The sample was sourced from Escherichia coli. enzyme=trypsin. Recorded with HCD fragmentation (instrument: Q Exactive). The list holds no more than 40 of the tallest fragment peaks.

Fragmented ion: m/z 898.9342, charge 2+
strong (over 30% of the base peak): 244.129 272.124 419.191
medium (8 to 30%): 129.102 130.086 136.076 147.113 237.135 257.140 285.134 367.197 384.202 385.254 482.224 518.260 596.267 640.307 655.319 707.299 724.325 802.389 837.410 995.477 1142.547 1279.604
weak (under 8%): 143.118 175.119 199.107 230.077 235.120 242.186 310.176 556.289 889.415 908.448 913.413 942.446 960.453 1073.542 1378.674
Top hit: (cam)-DVFVHFSAIQNDGYK - leaning
Precursor neutral mass: 1795.854 Da
Assigned peaks:
- y(1)-H2O+, 129.10
- y(1)-NH3+, 130.09
- imm. Y, 136.08
- y(1)+, 147.11
- int ND, 230.08
- int VH, 237.14
- a(2)+, 244.13
- int HF-CO, 257.14
- b(2)+, 272.12
- int HF, 285.13
- y(2)+, 310.18
- y(3)+, 367.20
- int FVH, 384.20
- b(3)+, 419.19
- y(4)+, 482.22
- b(4)+, 518.26
- y(5)+, 596.27
- y(11)++, 640.31
- b(5)+, 655.32
- y(6)-NH3+, 707.30
- y(6)+, 724.33
- b(6)+, 802.39
- y(7)+, 837.41
- b(7)+, 889.42
- y(8)+, 908.45
- b(8)-H2O+, 942.45
- b(8)+, 960.45
- y(9)+, 995.48
- b(9)+, 1073.54
- y(10)+, 1142.55
- y(11)+, 1279.60
- y(12)+, 1378.67